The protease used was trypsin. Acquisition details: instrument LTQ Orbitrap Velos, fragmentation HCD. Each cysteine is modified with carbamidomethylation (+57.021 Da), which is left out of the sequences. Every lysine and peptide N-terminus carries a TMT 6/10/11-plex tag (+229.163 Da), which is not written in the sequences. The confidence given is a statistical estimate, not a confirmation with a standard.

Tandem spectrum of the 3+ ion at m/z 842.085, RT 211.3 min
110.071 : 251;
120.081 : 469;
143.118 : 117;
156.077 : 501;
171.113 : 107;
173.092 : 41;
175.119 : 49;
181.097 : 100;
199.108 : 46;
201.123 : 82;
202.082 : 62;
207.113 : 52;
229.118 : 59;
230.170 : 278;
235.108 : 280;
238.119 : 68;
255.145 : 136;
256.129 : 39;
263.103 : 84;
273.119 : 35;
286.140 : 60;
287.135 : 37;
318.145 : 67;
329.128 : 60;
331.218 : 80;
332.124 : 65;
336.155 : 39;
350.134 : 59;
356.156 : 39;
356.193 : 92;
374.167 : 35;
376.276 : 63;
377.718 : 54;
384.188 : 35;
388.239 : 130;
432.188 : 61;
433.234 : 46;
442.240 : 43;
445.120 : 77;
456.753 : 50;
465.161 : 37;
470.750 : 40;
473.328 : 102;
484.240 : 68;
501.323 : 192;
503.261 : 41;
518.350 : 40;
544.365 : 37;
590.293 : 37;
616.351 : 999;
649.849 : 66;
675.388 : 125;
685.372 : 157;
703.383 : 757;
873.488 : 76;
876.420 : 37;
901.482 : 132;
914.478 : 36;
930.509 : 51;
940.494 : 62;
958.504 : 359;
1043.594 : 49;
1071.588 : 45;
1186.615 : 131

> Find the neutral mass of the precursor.
2523.233 Da, from (m/z − 1.00728) × 3.

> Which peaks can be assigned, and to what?
156.077,y(1)
255.145,y(2)
356.193,y(3)
503.261,y(4)
590.293,y(5)
876.420,y(8)
331.218,b(1)
388.239,b(2)
501.323,b(3)
616.351,b(4)
703.383,b(5)
901.482,b(7)
958.504,b(8)
1071.588,b(9)
1186.615,b(10)
685.372,b(5)-H2O
940.494,b(8)-H2O
473.328,a(3)
675.388,a(5)
873.488,a(7)
930.509,a(8)
1043.594,a(9)
143.118,internal-GL-CO
171.113,internal-GL
173.092,internal-TA
181.097,internal-PT-H2O
199.108,internal-PT
201.123,internal-TV
202.082,internal-NS
207.113,internal-FS-CO
229.118,internal-LD
235.108,internal-FS
238.119,internal-PTG-H2O
256.129,internal-PTG
263.103,internal-DF
273.119,internal-ANS
286.140,internal-GLD
287.135,internal-TAN
318.145,internal-SFT-H2O
332.124,internal-DFS-H2O
336.155,internal-SFT
350.134,internal-DFS
374.167,internal-TANS
465.161,internal-DFSD
484.240,internal-PTGID
110.071,imm(H)
120.081,imm(F)
230.170,whole tag

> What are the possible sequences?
{"TGLDSPTGIDFSDITANSFTVH": "near certain"}

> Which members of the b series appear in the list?
b1, b2, b3, b4, b5, b7, b8, b9 and b10.